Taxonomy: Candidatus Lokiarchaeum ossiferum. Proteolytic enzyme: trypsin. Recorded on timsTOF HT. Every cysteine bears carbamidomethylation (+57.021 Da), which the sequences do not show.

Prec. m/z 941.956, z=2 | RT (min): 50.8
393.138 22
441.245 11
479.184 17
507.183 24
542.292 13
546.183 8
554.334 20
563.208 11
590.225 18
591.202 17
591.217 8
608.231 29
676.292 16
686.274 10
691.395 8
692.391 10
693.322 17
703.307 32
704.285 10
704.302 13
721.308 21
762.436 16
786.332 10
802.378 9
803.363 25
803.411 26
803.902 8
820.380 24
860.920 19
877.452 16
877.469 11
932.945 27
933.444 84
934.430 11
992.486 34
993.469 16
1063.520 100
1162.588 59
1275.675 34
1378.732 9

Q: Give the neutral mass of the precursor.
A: Multiplying (m/z − 1.00728) by 2 gives a neutral mass of 1881.897 Da.

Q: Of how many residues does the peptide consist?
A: 16 residues in total.

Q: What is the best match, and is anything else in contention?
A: YDNNTLVADDAHLFFK - 0.99

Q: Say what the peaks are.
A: 393.138 (b(3)), 441.245 (y(3)), 479.184 (a(4)), 507.183 (b(4)), 554.334 (y(4)), 590.225 (b(5)-H2O), 591.202 (b(5)-NH3), 608.231 (b(5)), 691.395 (y(5)), 693.322 (a(6)), 703.307 (b(6)-H2O), 704.285 (b(6)-NH3), 721.308 (b(6)), 762.436 (y(6)), 802.378 (b(7)-H2O), 803.363 (b(7)-NH3), 820.380 (b(7)), 877.452 (y(7)), 932.945 (p-H2O^2+), 933.444 (p-NH3^2+), 992.486 (y(8)), 1063.520 (y(9)), 1162.588 (y(10)), 1275.675 (y(11))

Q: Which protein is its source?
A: SCP2 domain-containing protein (NEF87_001315, A0ABY6HND2), residues 23 to 38.

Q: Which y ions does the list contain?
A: y3, y4, y5, y6, y7, y8, y9, y10 and y11.